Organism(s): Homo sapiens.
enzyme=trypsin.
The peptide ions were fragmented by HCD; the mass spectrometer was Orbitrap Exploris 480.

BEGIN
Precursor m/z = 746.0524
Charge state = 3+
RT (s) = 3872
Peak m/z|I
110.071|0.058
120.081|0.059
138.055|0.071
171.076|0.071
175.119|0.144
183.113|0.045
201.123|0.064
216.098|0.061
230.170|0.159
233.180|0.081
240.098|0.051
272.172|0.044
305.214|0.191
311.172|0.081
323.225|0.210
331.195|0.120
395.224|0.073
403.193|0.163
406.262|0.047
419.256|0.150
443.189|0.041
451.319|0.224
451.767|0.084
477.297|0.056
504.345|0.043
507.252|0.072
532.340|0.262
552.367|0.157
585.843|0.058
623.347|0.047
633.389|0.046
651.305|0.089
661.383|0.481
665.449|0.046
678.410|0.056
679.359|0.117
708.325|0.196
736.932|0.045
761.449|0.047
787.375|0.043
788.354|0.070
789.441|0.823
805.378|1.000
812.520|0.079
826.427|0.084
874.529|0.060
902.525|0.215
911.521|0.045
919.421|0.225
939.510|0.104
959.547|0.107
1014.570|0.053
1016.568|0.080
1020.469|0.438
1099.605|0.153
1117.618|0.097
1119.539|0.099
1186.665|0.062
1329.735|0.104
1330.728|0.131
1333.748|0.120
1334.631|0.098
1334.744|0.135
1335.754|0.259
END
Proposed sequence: [+304.2071]-NLEQLGGTVTNPGGSGTSSR
Probability: 0.99
Monoisotopic mass: 2235.1416 Da
Explained intensity: 63%
Measured neutral mass: 2235.135 Da
Order not fixed by the main ion series: G14-S15, G16-S19
Annotation:
175.119: y1
183.113: internal-TV-H2O
201.123: internal-TV
216.098: internal-TN
305.214: whole tag
403.193: y9++
419.256: b1
504.345: a2
507.252: y5
532.340: b2
633.389: a3
651.305: y7
661.383: b3
708.325: y8
761.449: a4
787.375: y9-H2O
788.354: y9-NH3
789.441: b4
805.378: y9
874.529: a5
902.525: b5
919.421: y10
959.547: b6
1016.568: b7
1020.469: y11
1099.605: b8-H2O
1117.618: b8
1119.539: y12
1334.631: y15